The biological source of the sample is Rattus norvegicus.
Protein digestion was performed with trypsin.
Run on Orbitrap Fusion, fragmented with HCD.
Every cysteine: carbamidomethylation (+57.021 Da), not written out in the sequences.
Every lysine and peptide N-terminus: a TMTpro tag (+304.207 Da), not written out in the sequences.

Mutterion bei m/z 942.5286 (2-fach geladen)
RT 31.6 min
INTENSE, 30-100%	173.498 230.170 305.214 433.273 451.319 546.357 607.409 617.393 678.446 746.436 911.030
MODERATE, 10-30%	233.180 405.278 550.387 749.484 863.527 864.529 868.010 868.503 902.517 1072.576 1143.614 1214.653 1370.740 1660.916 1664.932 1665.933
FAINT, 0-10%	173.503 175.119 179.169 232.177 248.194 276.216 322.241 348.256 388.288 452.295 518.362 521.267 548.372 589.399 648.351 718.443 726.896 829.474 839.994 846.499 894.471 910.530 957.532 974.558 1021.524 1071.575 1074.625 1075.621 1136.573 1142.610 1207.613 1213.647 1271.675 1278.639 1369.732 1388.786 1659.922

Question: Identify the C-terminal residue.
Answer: Lysine, K.

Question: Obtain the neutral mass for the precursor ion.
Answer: 1883.043 Da. Working: subtract the proton mass 1.00728 from the m/z, then multiply by 2.

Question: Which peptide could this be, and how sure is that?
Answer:
1) QLAEM(+15.99)QNAAGVK: 0.99

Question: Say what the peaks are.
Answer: 433.273 b1; 451.319 y1; 607.409 y3; 546.357 b2; 305.214 whole tag; 746.436 b4; 678.446 y4; 617.393 b3; 405.278 a1; 749.484 y5; 1143.614 b8-CH4SO isotope; 550.387 y2; 864.529 y6 isotope; 863.527 y6; 910.530 parent-CH4SO(2+); 957.532 b6-CH4SO; 829.474 b5-CH4SO; 1142.610 b8-CH4SO; 718.443 a4; 518.362 a2; 1071.575 b7-CH4SO; 846.499 y6-NH3; 589.399 a3; 1213.647 b9-CH4SO; 1369.732 b11-CH4SO; 1074.625 y8-CH4SO; 974.558 y7-NH3; 1021.524 b6